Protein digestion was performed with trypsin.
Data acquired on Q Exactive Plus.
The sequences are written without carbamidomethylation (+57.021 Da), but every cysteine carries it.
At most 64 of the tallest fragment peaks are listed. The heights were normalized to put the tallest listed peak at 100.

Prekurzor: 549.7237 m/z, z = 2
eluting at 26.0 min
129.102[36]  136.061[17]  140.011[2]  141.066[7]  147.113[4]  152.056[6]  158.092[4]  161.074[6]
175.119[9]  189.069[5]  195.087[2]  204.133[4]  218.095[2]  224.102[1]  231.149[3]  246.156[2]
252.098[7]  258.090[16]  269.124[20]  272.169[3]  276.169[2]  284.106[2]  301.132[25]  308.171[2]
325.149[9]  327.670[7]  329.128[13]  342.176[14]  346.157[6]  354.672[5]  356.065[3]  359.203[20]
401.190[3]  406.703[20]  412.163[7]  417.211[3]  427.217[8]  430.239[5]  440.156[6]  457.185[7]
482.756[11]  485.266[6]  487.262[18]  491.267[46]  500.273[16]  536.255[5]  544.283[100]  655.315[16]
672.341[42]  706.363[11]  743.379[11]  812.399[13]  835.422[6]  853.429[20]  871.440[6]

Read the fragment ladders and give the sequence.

The precursor ion (m/z 549.7237, charge 2+) has a neutral mass of 1097.433 Da.

Reading the y ions from the C-terminus, with water plus a proton (19.018) as the start:
y1 175.119: +156.101 = R
y3 359.203: +184.084 = perhaps P + S (order unknown)
y4 430.239: +71.036 = A
y5 487.262: +57.023 = G
y6 544.283: +57.021 = G
y7 672.341: +128.058 = Q
y8 743.379: +71.038 = A
Mass difference, last y ion to MH+: 355.06 = unidentified residues

b series, read from the N-terminus, beginning at a proton (1.007):
b2 189.069: +188.062 = perhaps G + M, or S + T (order unknown)
b3 356.065: +166.996 = S(+79.97)

Result: (188.062 Da)S(+79.97)AQGGA(184.084 Da)R, incomplete where a mass is shown.

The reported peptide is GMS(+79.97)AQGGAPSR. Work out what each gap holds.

188.062 Da is GM, whose residues add up to 188.062.
184.084 Da is PS, whose residues add up to 184.085.
Whole peptide: calculated 1097.433 Da, measured 1097.433.

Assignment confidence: 0.99
Peak identities:
m/z 175.119: y1
m/z 359.203: y3
m/z 430.239: y4
m/z 487.262: y5
m/z 544.283: y6
m/z 672.341: y7
m/z 743.379: y8
m/z 189.069: b2
m/z 356.065: b3
m/z 158.092: y1-NH3
m/z 342.176: y3-NH3
m/z 655.315: y7-NH3
m/z 327.670: y7-H2O 2+
m/z 812.399: y9-H3PO4
m/z 406.703: y9-H3PO4 2+
m/z 258.090: b3-H3PO4
m/z 329.128: b4-H3PO4
m/z 457.185: b5-H3PO4
m/z 161.074: a2